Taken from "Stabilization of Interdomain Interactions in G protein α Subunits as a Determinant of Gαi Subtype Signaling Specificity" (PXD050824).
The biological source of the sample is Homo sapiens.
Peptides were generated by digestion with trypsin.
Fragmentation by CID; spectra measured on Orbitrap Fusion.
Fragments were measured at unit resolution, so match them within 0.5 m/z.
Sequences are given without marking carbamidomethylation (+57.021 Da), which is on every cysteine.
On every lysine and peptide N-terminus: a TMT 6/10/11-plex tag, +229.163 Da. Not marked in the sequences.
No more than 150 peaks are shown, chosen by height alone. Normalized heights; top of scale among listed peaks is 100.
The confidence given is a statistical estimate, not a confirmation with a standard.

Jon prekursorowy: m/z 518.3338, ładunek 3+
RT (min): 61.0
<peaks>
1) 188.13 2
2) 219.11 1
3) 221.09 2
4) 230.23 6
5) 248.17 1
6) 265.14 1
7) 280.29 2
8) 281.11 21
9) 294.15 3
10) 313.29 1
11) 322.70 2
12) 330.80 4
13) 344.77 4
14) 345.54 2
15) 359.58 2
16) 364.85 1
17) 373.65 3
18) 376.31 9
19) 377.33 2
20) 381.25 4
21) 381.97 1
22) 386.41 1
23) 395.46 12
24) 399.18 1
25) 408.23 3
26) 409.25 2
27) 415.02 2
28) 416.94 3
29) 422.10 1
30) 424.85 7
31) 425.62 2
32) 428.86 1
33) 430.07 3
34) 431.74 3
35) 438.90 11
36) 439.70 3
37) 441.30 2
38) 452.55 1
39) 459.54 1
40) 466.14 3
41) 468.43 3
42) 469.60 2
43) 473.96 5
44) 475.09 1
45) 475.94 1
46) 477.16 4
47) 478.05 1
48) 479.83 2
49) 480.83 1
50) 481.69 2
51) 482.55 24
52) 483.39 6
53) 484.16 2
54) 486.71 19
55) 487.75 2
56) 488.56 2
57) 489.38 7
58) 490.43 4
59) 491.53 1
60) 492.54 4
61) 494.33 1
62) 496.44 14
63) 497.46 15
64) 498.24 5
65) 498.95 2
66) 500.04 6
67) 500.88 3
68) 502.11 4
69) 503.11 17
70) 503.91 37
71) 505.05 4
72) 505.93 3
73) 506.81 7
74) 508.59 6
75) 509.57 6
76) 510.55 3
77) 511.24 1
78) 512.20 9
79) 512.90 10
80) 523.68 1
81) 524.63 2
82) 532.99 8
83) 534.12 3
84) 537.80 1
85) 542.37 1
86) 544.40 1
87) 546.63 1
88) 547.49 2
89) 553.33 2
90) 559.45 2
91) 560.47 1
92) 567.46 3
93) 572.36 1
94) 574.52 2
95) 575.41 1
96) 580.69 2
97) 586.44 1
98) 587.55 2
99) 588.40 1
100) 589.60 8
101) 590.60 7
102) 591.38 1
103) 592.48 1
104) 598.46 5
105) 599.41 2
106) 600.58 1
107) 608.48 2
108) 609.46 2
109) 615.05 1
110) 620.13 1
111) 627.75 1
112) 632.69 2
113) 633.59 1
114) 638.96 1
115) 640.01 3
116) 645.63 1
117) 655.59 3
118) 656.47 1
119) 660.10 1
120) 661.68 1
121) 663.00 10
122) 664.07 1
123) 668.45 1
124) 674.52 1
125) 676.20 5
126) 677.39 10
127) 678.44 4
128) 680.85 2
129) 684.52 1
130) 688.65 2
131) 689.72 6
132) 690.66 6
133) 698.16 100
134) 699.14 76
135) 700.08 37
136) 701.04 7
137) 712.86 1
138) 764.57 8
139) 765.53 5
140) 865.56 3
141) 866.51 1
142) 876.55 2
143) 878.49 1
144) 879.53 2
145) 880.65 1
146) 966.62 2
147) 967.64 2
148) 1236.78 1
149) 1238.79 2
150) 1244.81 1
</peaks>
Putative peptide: KTTSSTLK
Posterior probability: 99%
Alternative assignments: none found
Source protein: Phosphatidylinositol 4-phosphate 5-kinase type-1 gamma (PIP5K1C, O60331); Taxon: Homo sapiens; Observed mass: 1551.980 Da; Order not shown by the fragments: none
Identified fragments:
376.31	y1
489.38	y2
677.39	y4
764.57	y5
865.56	y6
587.55	b1
688.65	b2
395.46	b3++
438.90	b4++
482.55	b5++
532.99	b6++
589.60	b7++
559.45	a1
377.33	y1 isotope
588.40	b1 isotope
678.44	y4 isotope
765.53	y5 isotope
866.51	y6 isotope